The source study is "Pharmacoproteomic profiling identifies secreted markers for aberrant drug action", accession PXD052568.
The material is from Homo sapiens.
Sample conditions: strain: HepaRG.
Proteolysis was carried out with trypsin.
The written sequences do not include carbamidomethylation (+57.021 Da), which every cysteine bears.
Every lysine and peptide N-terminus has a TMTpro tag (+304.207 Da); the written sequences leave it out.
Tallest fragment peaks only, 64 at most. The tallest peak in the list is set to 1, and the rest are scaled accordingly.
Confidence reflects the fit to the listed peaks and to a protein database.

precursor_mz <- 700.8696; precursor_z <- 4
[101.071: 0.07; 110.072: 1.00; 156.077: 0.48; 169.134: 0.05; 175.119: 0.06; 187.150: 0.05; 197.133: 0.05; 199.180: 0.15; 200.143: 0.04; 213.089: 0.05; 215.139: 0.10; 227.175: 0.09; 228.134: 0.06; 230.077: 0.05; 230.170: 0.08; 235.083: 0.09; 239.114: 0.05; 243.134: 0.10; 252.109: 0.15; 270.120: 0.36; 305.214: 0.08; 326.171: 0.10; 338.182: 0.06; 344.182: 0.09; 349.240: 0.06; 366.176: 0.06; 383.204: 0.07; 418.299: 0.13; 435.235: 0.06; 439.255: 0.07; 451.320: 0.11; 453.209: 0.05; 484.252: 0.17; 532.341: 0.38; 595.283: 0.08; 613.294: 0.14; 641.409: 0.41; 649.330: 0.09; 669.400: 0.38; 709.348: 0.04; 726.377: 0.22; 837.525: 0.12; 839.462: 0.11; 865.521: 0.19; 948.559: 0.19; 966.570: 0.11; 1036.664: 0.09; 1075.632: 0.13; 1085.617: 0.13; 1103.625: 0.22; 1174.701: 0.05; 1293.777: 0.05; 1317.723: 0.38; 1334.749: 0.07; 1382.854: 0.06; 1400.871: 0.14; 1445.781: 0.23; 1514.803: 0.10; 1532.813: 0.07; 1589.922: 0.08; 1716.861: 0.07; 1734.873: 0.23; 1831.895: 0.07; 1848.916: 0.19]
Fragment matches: 156.077 (y1 +H) | 270.120 (y2 +N) | 383.204 (y3 +L) | 484.252 (y4 +T) | 613.294 (y5 +E) | 726.377 (y6 +I) | 839.462 (y7 +I) | 418.299 (b1 +L) | 532.341 (b2 +N) | 669.400 (b3 +H) | 865.521 (b5 +PV) | 966.570 (b6 +T) | 1103.625 (b7 +H) | 1317.723 (b9 +VD) | 1445.781 (b10 +Q) | 1532.813 (b11 +S) | 1734.873 (b13 +SD) | 1848.916 (b14 +N) | 252.109 (y2-H2O) | 366.176 (y3-NH3) | 595.283 (y5-H2O) | 709.348 (y6-NH3) | 948.559 (b6-H2O) | 1085.617 (b7-H2O) | 1514.803 (b11-H2O) | 1716.861 (b13-H2O) | 1831.895 (b14-NH3) | 641.409 (a3) | 837.525 (a5) | 1075.632 (a7) | 199.180 (int(II-CO)) | 215.139 (int(TL)) | 227.175 (int(II)) | 228.134 (int(NI)) | 230.077 (int(DN)) | 239.114 (int(TH)) | 243.134 (int(IE)) | 326.171 (int(IET-H2O)) | 338.182 (int(VTH)) | 344.182 (int(IET)) | 435.235 (int(HPVT)) | 453.209 (int(THVD)) | 649.330 (int(PVTHVD)) | 101.071 (imm Q) | 110.072 (imm H) | 305.214 (cleaved tag)
Peptide call: LNHPVTHVDQSSDNIIIETLNH
Chance of being right: 0.99
Modifications: only the fixed ones
Error: +0.6 ppm
Intensity explained: 86%
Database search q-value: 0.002
Protein: Amine oxidase [flavin-containing] A (MAOA, P21397)
Position in protein: 240-261